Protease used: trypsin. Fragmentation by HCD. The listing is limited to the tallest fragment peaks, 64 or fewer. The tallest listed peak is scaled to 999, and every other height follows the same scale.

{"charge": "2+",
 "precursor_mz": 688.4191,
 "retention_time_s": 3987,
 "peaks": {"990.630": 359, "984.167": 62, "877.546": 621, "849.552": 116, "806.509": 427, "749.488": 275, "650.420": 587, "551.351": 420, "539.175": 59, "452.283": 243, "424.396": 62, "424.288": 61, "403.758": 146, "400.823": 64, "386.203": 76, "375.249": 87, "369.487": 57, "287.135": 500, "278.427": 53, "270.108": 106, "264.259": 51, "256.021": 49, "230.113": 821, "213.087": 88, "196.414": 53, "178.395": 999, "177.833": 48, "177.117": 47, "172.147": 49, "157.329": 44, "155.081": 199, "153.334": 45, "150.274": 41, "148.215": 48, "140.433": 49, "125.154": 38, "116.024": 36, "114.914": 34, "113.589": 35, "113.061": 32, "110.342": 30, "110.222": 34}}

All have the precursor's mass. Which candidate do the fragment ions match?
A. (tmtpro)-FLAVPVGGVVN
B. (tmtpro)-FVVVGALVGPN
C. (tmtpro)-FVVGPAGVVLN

Answer: B

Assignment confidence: very high
Peak labels:
* 155.081 = GP internal
* 213.087 = y2-17
* 230.113 = y2
* 270.108 = y3-17
* 287.135 = y3
* 386.203 = y4
* 424.288 = a1
* 452.283 = b1
* 551.351 = b2
* 650.420 = b3
* 749.488 = b4
* 806.509 = b5
* 849.552 = a6
* 877.546 = b6
* 990.630 = b7